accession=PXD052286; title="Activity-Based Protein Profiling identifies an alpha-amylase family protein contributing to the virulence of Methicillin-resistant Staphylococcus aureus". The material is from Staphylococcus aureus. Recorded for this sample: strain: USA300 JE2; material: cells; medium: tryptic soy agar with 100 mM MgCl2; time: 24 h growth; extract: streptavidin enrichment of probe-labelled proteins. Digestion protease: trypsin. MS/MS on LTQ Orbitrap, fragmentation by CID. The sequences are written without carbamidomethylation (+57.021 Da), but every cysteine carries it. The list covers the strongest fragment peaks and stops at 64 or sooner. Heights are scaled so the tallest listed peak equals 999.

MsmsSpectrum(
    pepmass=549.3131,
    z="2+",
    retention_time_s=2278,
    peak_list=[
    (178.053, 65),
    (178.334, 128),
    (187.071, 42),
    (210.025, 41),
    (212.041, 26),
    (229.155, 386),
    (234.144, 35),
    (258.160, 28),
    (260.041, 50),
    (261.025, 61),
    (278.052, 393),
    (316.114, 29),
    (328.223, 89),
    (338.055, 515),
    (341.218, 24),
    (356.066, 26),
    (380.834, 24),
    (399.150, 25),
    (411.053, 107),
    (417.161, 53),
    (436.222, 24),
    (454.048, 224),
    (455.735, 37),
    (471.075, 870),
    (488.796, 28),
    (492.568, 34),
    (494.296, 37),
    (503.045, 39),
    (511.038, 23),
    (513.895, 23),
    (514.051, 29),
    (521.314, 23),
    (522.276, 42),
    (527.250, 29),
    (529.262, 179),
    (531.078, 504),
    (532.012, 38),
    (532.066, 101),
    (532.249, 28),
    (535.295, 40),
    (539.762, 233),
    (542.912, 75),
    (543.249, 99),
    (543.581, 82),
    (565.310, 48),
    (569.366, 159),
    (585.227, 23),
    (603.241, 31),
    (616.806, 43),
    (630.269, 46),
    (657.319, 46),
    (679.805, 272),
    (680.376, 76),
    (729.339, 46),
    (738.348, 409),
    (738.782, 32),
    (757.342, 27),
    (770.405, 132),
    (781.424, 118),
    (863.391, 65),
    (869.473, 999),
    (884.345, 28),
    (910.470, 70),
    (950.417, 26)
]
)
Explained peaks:
* 229.16 = y2 +PL
* 328.22 = y3 +V
* 569.37 = y5 +QI
* 529.26 = b5
* 657.32 = b6 +Q
* 770.41 = b7 +I
* 869.47 = b8 +V
* 341.22 = VQI internal
Peptide: DKDAVQIVPL (prob. 45%)